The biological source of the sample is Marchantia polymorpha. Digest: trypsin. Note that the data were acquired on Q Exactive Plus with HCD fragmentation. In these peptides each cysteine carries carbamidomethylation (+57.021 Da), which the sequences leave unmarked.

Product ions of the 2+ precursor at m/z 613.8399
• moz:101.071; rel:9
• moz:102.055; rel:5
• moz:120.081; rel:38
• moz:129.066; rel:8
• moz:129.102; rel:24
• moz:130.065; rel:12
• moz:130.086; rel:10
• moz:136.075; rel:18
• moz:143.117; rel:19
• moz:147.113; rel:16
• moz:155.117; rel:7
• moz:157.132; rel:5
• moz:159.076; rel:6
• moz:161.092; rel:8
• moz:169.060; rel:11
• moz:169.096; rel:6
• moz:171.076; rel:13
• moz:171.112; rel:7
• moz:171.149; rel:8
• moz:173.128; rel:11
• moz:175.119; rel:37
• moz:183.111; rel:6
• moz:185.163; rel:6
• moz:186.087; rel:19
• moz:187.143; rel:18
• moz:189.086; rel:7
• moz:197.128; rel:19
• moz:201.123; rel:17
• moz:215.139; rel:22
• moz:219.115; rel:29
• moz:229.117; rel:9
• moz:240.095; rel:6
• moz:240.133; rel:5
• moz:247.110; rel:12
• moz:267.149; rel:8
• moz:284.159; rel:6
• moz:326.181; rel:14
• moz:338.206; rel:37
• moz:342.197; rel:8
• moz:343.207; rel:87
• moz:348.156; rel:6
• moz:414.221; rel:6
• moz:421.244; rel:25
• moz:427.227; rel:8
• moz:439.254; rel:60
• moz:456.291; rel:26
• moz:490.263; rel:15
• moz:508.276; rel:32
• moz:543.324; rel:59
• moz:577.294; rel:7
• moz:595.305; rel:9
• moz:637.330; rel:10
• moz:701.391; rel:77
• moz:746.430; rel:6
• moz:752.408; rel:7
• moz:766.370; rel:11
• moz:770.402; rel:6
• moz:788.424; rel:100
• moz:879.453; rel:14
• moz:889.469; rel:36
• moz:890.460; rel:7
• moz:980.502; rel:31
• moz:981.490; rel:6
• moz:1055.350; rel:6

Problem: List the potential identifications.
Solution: [-17.0265]-QILTSSASLPAR
Conf.: almost certain, 99%

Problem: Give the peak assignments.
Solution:
Q immonium: 101.07
internal SA: 159.08
internal TS-28: 161.09
internal PA: 169.10
internal TS-18: 171.08
internal SL-28: 173.13
y1: 175.12
internal SL-18: 183.11
internal LT-28: 187.14
internal TS: 189.09
a2: 197.13
internal SL: 201.12
internal LT: 215.14
y3-17: 326.18
b3: 338.21
y7-18(2+): 342.20
y3: 343.21
b4-18: 421.24
b4: 439.25
y4: 456.29
b5-18: 508.28
y5: 543.32
b6-18: 595.31
y7: 701.39
y8: 788.42
y9: 889.47

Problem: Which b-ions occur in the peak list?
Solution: b3 and b4.

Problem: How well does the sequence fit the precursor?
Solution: The calculated value is m/z 613.8406, and the resulting error is -1.1 ppm.

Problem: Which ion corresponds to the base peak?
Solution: Assignment for m/z 788.424: y8, i.e. the last 8 residues (SSASLPAR), charge 1+.

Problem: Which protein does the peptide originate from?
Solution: Uncharacterized protein (AXG93_2381s1380, A0A176VQ56), residues 159 to 170.